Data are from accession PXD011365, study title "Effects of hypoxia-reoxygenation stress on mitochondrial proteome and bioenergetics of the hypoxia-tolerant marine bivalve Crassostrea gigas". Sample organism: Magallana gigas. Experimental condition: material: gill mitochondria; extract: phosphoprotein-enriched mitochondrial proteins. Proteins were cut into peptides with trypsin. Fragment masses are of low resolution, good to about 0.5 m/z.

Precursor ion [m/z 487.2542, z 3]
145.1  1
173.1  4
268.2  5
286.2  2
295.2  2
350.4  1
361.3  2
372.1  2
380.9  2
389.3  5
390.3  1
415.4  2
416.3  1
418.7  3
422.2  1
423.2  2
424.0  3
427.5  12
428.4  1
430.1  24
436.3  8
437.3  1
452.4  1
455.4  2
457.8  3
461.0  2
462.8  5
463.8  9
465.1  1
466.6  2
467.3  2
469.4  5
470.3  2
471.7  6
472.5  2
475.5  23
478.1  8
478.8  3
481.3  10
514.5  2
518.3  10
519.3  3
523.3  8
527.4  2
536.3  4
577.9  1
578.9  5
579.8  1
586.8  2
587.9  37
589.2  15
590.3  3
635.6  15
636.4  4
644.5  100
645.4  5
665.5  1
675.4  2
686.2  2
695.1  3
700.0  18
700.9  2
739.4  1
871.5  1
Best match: ATIERDGQAETLR
How sure: very strong
Theoretical neutral mass: 1458.7427 Da | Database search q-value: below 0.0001 | Neutral mass: 1458.741 Da | Residues the ladder does not order: R5-Q8, L12-R13
Peak identities: 173.1 is b2, 268.2 is b3-H2O, 389.3 is y3, 390.3 is y3 iso1, 427.5 is b8-H2O++, 430.1 is y11+++, 463.8 is y12+++, 471.7 is b9++, 481.3 is parent-H2O+++, 518.3 is y4, 519.3 is y4 iso1, 523.3 is y9++, 536.3 is b10++, 586.8 is b11++, 587.9 is y10++, 589.2 is y5, 590.3 is y5 iso1, 635.6 is y11-H2O++, 644.5 is y11++, 695.1 is y12++